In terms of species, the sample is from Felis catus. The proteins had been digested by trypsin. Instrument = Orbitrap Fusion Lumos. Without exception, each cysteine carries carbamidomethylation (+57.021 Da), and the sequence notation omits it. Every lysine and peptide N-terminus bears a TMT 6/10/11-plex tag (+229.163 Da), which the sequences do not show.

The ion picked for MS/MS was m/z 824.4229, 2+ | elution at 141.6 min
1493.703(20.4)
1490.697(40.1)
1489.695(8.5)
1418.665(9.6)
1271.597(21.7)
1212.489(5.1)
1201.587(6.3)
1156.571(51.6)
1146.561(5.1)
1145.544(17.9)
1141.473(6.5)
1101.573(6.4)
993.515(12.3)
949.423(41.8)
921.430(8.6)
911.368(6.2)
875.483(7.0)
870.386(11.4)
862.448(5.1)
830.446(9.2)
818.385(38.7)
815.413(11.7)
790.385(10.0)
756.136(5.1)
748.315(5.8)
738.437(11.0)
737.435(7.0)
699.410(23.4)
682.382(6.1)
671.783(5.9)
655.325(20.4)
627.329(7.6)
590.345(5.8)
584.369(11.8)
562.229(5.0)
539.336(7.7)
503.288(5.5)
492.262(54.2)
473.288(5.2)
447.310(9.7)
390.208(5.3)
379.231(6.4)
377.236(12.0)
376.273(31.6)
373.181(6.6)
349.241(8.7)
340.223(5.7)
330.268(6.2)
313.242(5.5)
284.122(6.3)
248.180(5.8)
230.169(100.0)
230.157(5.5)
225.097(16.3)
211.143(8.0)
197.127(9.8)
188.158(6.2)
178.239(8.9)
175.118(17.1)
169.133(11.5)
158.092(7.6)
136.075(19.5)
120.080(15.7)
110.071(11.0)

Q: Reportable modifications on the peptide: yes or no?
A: No, none to report.

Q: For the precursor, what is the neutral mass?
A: Neutral mass: 1646.831 Da; formula: (m/z − 1.00728) × 2.

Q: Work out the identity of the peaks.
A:
175.118 y1 +R
390.208 y4 +AGS
503.288 y5 +I
699.410 y7 +PV
830.446 y8 +M
993.515 y9 +Y
1156.571 y10 +Y
1271.597 y11 +D
377.236 b1 +F
492.262 b2 +D
655.325 b3 +Y
818.385 b4 +Y
949.423 b5 +M
1145.544 b7 +PV
158.092 y1-NH3
373.181 y4-NH3
682.382 y7-NH3
349.241 a1
627.329 a3
921.430 a5
815.413 prec-H2O++
169.133 PV-CO internal
197.127 PV internal
120.080 immonium F
136.075 immonium Y
230.169 cleaved tag

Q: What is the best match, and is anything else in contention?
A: FDYYMPVIAGSR
Est. probability: 99%

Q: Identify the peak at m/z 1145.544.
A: For m/z 1145.544, the assignment is b7: the first 7 residues (FDYYMPV), charge 1+.

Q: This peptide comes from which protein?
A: adenosine deaminase (ADA, A0ABI7YGA6), residues 65 to 76.

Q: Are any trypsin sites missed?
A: No missed sites.

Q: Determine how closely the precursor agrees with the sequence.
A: Expected m/z 824.4238; deviation -1.0 ppm.